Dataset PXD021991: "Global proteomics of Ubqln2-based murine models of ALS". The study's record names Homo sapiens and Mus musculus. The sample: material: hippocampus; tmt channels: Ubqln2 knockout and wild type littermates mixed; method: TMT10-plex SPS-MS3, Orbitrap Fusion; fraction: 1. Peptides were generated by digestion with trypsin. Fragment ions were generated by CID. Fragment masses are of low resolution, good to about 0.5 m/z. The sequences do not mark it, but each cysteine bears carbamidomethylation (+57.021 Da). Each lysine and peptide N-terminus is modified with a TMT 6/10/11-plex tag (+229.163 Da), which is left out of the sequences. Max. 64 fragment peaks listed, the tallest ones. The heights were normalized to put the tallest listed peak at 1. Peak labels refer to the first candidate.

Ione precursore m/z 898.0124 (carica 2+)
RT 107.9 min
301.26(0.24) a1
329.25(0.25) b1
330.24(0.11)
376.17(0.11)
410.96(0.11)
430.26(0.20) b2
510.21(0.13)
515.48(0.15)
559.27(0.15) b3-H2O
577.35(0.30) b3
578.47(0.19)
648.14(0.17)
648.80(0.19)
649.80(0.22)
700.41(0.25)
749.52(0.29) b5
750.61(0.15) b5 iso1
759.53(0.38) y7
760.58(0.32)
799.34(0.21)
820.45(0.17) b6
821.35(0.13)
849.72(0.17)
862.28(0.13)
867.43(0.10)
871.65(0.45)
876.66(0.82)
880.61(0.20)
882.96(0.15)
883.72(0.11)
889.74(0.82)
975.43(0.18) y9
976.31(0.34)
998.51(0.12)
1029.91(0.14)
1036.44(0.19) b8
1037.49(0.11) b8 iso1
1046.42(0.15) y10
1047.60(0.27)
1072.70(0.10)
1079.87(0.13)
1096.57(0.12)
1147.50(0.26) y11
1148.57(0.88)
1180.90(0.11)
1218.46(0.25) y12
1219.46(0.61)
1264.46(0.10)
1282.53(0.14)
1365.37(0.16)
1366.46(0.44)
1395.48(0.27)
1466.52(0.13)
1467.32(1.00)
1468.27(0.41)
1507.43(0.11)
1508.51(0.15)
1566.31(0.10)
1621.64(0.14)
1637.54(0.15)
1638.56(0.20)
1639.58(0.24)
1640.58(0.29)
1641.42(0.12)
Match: VTFATASESSALLIR (firm)
Mods: only the fixed ones; Molecular formula: C77[13C]4H136N19[15N]O25; Theoretical neutral mass: 1794.0090 Da; Mass error: +0.7 ppm; Explained intensity: 21%; Bonds covered: 7 of 14; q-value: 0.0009